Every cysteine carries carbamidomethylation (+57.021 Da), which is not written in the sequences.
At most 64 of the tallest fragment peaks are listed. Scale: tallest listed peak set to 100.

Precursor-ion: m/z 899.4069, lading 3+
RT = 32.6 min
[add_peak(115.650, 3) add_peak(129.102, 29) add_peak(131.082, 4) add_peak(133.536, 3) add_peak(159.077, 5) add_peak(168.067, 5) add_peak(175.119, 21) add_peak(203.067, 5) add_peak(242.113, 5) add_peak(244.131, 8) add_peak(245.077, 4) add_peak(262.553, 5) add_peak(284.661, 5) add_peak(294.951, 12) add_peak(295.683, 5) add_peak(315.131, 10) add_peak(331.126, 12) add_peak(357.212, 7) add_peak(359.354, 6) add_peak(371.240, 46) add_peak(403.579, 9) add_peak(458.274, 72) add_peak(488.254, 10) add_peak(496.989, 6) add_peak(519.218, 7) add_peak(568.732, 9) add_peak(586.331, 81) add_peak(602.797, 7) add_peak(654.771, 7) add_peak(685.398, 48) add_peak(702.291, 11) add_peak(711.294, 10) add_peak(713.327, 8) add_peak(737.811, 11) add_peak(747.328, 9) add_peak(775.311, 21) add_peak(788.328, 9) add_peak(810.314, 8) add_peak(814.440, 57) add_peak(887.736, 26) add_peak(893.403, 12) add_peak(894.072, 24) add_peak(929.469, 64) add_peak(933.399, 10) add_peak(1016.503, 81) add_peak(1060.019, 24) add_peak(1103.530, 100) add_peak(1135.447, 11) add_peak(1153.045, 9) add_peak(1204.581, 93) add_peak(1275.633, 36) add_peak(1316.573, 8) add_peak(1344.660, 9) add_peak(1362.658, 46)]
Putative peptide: DLKMGSDGESDQASATSSDEVQSPVR
Confidence: confident
Modifications: none
Formula: C106H174N32O48S
Theoretical neutral mass: 2695.1879 Da
Intensity explained: 78%
Protein match: Cyclin-dependent kinase 16 (CDK16, Q00536)
Taxon: Homo sapiens
Observed mass: 2695.199 Da
Peak identities: 1103.530 -> y10, 1204.581 -> y11, 1016.503 -> y9, 586.331 -> y5, 458.274 -> y4, 929.469 -> y8, 814.440 -> y7, 685.398 -> y6, 1362.658 -> y13, 371.240 -> y3, 1275.633 -> y12, 175.119 -> y1, 893.403 -> p-H2O+++, 331.126 -> internal SDQ, 702.291 -> b14-H2O++, 1135.447 -> b11, 737.811 -> b15-H2O++, 933.399 -> b9, 711.294 -> b14++, 315.131 -> internal DQA, 488.254 -> b4, 788.328 -> b16-H2O++, 747.328 -> b7, 602.797 -> y11++, 357.212 -> b3, 284.661 -> y5-H2O++, 203.067 -> internal SD, 159.077 -> internal AS, 245.077 -> internal DE, 131.082 -> internal AS-CO

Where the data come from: Sample origin: Homo sapiens. Peptide fragmentation: HCD.